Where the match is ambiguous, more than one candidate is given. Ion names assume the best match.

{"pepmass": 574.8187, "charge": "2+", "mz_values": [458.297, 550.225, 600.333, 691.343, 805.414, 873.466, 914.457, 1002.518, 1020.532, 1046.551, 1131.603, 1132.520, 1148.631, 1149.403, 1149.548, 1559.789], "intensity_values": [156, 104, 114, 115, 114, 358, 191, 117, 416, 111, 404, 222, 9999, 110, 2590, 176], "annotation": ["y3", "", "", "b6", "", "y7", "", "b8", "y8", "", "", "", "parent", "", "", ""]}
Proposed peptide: KFAESQPK[hydroxyisobutyryl]K
Match probability: 0.30
Lower-ranked matches: KFAESQPKK[hydroxyisobutyryl] [0.10]; anything else [0.60]
The site of the modification is ambiguous.

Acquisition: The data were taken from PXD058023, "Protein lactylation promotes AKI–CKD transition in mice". Source species: Mus musculus. Proteolysis: trypsin. MS instrument: timsTOF Pro. Fragment m/z values are singly charged equivalents where a charge could be assigned, and as recorded otherwise.